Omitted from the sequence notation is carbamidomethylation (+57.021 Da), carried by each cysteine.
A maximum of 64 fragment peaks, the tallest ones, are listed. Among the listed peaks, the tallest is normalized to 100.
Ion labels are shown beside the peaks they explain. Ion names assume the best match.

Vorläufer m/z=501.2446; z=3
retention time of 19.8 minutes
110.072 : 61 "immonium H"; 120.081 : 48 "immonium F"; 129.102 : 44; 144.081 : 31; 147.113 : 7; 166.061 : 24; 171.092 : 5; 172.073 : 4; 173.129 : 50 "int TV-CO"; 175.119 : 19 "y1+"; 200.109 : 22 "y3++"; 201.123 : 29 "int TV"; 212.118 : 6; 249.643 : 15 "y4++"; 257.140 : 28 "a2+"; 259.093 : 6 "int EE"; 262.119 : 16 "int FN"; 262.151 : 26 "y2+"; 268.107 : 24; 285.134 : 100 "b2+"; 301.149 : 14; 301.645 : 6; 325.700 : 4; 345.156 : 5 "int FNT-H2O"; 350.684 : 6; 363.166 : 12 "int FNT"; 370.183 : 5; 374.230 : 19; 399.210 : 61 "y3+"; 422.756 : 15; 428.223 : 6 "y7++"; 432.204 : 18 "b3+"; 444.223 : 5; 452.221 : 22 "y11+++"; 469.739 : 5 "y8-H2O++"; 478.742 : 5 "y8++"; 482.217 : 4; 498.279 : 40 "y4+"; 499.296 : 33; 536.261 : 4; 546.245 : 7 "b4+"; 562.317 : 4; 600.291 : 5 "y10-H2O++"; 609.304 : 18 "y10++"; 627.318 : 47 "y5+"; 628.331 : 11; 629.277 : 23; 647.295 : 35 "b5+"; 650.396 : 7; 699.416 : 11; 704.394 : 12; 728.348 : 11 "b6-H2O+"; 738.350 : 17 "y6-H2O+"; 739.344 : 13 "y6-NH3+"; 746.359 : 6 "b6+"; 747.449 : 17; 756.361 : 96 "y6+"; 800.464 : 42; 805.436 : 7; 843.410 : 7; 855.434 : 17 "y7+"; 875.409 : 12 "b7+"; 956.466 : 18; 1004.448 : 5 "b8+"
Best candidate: FHFNTVEEVHSR
Estimated confidence: 99%
Monoisotopic mass: 1500.7110 Da | Matched intensity: 68% | Backbone bonds with an ion: 11 of 11 | Protein match: Leukocyte elastase inhibitor (SERPINB1, P30740) | Residues: 58-69 | Species: Homo sapiens | Observed mass: 1500.712 Da

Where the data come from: Derived from Homo sapiens. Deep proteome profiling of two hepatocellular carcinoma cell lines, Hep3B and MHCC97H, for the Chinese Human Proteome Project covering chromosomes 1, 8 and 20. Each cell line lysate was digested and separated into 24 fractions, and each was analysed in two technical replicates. Recorded for this sample: run type: fraction series; strain: Hep3B; material: cells; health: hepatocellular carcinoma; method: Q Exactive, data-dependent LC-MS/MS; fraction: fraction 4. For these spectra the fragmentation method was HCD.